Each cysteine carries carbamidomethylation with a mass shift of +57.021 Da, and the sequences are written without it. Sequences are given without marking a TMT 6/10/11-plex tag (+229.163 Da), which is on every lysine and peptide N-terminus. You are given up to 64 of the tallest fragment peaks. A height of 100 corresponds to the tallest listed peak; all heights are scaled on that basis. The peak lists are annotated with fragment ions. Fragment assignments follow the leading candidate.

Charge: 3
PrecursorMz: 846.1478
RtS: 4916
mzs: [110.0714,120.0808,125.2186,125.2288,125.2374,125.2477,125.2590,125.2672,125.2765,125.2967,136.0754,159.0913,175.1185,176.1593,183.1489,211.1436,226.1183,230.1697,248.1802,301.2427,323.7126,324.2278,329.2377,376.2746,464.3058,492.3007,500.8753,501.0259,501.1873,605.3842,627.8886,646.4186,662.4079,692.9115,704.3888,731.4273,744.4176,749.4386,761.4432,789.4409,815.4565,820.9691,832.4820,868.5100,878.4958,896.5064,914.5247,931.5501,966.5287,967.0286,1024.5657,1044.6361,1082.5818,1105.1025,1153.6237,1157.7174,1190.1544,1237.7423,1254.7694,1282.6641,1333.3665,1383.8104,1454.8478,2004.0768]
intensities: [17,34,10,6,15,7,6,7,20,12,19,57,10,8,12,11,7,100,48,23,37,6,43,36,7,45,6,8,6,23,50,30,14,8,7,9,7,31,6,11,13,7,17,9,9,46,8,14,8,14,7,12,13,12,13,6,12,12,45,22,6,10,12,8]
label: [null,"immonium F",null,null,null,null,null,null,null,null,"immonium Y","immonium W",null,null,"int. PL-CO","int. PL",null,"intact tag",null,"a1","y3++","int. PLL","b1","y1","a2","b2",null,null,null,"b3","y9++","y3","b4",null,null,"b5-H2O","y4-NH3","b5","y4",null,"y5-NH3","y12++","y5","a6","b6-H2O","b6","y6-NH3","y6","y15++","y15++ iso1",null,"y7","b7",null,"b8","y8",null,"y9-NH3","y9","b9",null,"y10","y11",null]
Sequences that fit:
* VYIGSFWAEPLLVADNRK | confident, 99%
PTMs: only the fixed ones; Formula: C114[13C]8H188N26[15N]2O30; Theoretical neutral mass: 2535.4255 Da; Explained intensity: 77%; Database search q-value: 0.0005; Neutral mass: 2535.422 Da

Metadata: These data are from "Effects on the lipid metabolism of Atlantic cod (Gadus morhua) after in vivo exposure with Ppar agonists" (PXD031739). Sample source (organism): Gadus morhua. Recorded for this sample: material: liver. The enzyme used for digestion was trypsin. Fragmentation was carried out by HCD, with Q Exactive as the instrument.